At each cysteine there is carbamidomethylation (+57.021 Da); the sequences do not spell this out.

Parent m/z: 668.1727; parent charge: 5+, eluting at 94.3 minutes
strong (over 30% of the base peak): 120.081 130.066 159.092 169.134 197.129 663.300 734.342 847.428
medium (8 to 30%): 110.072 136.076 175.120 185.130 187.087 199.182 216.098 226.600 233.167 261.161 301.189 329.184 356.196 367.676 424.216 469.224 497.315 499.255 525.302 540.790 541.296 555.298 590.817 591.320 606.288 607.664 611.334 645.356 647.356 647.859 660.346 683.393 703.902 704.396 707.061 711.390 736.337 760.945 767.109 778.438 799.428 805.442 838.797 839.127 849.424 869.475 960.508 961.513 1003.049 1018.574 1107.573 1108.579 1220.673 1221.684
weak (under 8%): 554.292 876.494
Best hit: PVTGGLWLTDIAHHHLAIAILFLIAGHMYR
Confidence: highly likely
PTMs: none | Elemental formula: C158H242N42O36S | Mass error: +4.6 ppm | Matched intensity: 60% | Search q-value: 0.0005 | Peptide ends: one end was not made by the enzyme | Residues the ladder does not order: P1-V2, T3-L6, L8-I20, M28-Y29
Identified fragments:
110.072 imm H
120.081 imm F
136.076 imm Y
159.092 imm W
169.134 a(2)
175.120 y(1)
185.130 internal IA
197.129 b(2)
216.098 internal TGG
226.600 y(3)-NH3^2+
233.167 internal LF-CO
261.161 internal LF
329.184 internal TGGL
367.676 y(6)^2+
424.216 y(7)^2+
469.224 y(3)
525.302 b(6)
554.292 y(9)^2+
606.288 y(4)
663.300 y(5)
683.393 a(7)
711.390 b(7)
734.342 y(6)
847.428 y(7)
960.508 y(8)
961.513 y(8) M+1
1107.573 y(9)
1220.673 y(10)

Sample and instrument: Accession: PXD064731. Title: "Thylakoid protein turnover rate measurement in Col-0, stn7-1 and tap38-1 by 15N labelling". Sample origin: Arabidopsis thaliana. The study asks how state transitions affect thylakoid protein turnover in Arabidopsis. In vivo 15N labelling was used to measure turnover rates in wild type Col-0 and in stn7-1 and tap38-1 knockout mutants, which are locked in State I and State II respectively. Only two wild-type runs, at labelling time points T0 and T1, are present here. Sample details: strain: Col-0; genotype: wild type; treatment: 15N metabolic labelling. The proteins were cleaved with trypsin. Fragmentation by HCD; spectra measured on Orbitrap Exploris 240.